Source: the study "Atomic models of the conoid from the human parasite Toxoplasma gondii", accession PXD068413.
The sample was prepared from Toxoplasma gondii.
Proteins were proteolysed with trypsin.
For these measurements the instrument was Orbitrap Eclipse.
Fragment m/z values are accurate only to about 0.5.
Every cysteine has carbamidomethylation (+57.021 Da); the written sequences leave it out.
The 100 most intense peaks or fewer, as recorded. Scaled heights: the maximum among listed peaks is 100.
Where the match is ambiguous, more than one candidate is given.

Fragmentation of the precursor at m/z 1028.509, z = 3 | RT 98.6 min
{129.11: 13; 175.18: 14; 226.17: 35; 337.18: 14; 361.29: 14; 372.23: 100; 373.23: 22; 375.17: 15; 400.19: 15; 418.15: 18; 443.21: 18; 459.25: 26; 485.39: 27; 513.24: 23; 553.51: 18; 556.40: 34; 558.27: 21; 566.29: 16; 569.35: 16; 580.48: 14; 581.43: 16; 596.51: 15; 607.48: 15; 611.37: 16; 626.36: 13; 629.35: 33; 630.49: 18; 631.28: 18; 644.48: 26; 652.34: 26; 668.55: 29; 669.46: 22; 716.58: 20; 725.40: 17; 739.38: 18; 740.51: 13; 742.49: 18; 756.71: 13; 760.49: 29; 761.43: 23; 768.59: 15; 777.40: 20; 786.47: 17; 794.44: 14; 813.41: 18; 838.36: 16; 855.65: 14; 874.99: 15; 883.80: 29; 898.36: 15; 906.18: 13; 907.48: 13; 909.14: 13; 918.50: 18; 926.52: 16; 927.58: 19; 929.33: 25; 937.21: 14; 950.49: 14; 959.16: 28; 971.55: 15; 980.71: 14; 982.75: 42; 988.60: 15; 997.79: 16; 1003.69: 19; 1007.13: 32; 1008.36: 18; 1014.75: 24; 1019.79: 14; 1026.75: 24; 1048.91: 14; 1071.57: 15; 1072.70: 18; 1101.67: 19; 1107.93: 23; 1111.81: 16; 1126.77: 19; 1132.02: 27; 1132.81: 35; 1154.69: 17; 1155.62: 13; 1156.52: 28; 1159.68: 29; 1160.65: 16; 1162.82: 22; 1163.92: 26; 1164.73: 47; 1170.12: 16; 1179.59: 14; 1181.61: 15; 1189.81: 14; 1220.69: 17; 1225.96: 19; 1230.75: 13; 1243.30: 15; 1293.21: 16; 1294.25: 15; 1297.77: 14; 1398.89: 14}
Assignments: y3 (372.23); y3 13C (373.23); b4 (459.25); y4 (485.39); y5 (556.40); b5 (558.27); b6-H2O (611.37); b6 (629.35); y6 (669.46); b7 (760.49); y7 (768.59); y18++ (1007.13); b10 (1071.57); y10 (1111.81); y21++ (1162.82); b11-H2O (1181.61); y12 (1297.77); y13 (1398.89)
Ranked matches:
#1 SDQQVAMPLTQIDEETGEDIDVIALPQK: 99%
Backbone bonds with an ion: 13 of 27 | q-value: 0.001 | From protein: Uncharacterized protein (TGME49_214880, S8GDJ8) | Location: 625-652 | Neutral mass: 3082.505 Da | Order not shown by the fragments: S1-Q4, P8-T10, Q11-E15, G17-E18, D19-D21, P26-K28